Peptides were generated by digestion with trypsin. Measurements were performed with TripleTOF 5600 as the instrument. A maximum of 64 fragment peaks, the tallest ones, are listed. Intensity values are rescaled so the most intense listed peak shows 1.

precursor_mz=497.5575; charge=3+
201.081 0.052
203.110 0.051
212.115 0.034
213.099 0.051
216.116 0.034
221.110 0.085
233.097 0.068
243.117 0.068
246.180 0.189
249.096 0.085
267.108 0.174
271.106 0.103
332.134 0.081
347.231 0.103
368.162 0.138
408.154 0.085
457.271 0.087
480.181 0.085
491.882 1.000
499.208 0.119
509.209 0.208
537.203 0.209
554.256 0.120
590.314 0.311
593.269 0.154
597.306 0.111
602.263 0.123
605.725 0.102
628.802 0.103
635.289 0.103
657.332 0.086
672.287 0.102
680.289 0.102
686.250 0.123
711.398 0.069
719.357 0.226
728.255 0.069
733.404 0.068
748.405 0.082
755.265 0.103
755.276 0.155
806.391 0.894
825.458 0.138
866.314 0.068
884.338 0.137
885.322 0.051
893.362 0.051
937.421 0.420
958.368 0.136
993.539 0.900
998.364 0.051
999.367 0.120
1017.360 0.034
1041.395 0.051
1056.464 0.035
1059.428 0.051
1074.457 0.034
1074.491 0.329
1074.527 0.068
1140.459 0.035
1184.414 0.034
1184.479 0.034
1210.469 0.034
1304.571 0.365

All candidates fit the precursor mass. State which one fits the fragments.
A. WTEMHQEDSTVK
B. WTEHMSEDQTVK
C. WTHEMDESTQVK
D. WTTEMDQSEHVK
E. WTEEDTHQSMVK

WTEHMSEDQTVK (B). b and y ions matched: 6 for A, 9 for B, 6 for C, 3 for D and 4 for E.

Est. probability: 0.99
Fragment annotation:
246.180: y2
249.096: internal EH-H2O
267.108: internal EH
347.231: y3
457.271: y4-H2O
491.882: precursor-NH3(3+)
590.314: y5
593.269: y10-H2O(2+)
602.263: y10(2+)
719.357: y6
806.391: y7
937.421: y8
998.364: b8-H2O
1056.464: y9-H2O
1074.491: y9
1304.571: y11